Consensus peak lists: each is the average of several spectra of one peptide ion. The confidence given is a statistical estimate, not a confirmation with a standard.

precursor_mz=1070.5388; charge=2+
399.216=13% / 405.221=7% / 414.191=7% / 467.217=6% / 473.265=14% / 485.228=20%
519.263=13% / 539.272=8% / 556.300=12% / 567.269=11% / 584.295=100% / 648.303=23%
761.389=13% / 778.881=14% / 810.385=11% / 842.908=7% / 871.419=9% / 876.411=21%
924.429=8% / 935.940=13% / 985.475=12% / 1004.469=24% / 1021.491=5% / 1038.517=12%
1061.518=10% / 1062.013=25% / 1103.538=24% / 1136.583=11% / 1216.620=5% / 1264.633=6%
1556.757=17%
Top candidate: VAVEGQPENIVQDIENMVR (high, 99%)
Modified residues: none
Elemental formula: C90H150N26O32S
Calculated mass: 2139.0630 Da
Backbone bonds with an ion: 14 of 18
Residues whose order the peaks leave open: V1-A2, P7-E8, M17-R19
What each peak is:
405.22 y3 +MVR
519.26 y4 +N
648.30 y5 +E
761.39 y6 +I
876.41 y7 +D
1004.47 y8 +Q
1103.54 y9 +V
1216.62 y10 +I
1556.76 y13 +PEN
778.88 y13++
842.91 y14++ +Q
871.42 y15++ +G
935.94 y16++ +E
985.48 y17++ +V
399.22 b4
584.30 b6 +GQ
810.39 b8 +PE
924.43 b9 +N
1136.58 b11 +IV
1264.63 b12 +Q
567.27 b6-NH3
556.30 a6
1061.52 prec-H2O++
1062.01 prec-NH3++
414.19 VEGQ internal

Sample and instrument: organism=Zea mays. The technique used to fragment the peptides was CID.